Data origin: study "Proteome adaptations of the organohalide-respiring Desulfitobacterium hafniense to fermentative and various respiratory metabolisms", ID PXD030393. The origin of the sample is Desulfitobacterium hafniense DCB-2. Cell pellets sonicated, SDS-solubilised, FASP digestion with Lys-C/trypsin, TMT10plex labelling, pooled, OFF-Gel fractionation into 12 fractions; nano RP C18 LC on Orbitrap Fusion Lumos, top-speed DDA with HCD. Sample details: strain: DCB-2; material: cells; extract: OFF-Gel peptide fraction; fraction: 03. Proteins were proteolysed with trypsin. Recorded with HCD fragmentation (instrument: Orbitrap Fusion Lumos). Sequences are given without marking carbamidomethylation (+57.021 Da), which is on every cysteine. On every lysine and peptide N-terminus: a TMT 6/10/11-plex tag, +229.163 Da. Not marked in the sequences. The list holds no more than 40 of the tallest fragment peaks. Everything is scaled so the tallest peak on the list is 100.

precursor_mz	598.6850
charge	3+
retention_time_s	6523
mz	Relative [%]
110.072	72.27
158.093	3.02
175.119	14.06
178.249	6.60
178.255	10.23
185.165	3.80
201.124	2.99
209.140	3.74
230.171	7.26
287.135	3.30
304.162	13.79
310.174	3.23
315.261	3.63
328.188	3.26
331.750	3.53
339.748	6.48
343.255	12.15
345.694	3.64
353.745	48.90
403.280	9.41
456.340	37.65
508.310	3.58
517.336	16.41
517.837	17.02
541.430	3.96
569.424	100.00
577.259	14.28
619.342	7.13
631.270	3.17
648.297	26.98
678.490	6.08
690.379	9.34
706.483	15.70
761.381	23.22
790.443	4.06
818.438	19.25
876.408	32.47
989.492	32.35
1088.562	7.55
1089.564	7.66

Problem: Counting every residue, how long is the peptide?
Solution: A total of 14 residues.

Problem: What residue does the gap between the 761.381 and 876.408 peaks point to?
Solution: The distance between the peaks is 115.027, which fits the residue mass of aspartate (D), 115.027.

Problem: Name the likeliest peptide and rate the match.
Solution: LILHVLDIAGSEER
Match probability: 0.99

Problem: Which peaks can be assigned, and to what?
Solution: 110.072 H immonium, 158.093 y1-NH3, 175.119 y1, 230.171 intact tag, 287.135 y2-NH3, 304.162 y2, 315.261 a1, 328.188 VLD internal, 343.255 b1, 353.745 b4^2+, 403.280 b5^2+, 456.340 b2, 517.336 b7^2+, 517.837 b7^2+ iso1, 541.430 a3, 569.424 b3, 577.259 y5, 631.270 y6-NH3, 648.297 y6, 678.490 a4, 706.483 b4, 761.381 y7, 876.408 y8, 989.492 y9, 1088.562 y10, 1089.564 y10 iso1